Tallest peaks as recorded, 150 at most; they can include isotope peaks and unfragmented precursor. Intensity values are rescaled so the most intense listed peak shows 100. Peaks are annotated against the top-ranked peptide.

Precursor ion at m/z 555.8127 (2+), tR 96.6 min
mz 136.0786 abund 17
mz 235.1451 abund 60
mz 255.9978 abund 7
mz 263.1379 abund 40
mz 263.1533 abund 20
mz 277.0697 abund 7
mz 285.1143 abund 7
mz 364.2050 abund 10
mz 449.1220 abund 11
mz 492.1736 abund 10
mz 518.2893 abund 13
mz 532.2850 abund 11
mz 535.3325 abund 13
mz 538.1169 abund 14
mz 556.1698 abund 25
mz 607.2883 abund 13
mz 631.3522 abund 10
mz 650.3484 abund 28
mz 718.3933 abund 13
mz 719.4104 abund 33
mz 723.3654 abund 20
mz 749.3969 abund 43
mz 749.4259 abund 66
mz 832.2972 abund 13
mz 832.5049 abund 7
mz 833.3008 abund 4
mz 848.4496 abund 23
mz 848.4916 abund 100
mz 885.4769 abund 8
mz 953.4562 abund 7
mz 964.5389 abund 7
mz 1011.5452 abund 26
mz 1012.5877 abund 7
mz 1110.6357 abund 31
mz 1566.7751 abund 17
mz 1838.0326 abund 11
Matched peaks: 535.3325: y(5); 650.3484: y(6); 749.4259: y(7); 848.4916: y(8); 1011.5452: y(9); 263.1379: b(2); 723.3654: b(6); 518.2893: y(5)-17; 235.1451: a(2); 136.0786: imm Y
Leading candidate: VYVVDFGLAK
Estimated confidence: 0.99
PTMs: none
Monoisotopic mass: 1109.6121 Da
Protein: non-specific serine/threonine protein kinase (D915_007708, A0A4E0RKN4)
Taxon: Fasciola hepatica
Observed mass: 1109.611 Da
Order not shown by the fragments: G7-K10

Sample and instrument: The sample was sourced from Fasciola hepatica. The study characterises the protein cargo of extracellular vesicles released in vitro by adult Fasciola hepatica and isolated by a gravity flow dialysis method, comparing it with vesicles from differential centrifugation, and tests their immunomodulatory effects on murine dendritic cells. The deposited data are a shotgun proteomics identification of the gravity-flow vesicles. Conditions of this sample: material: extracellular vesicles from excretory-secretory products; time: adult stage, 5 h culture; extract: gravity flow dialysis isolation. Enzymatic digestion was performed using trypsin.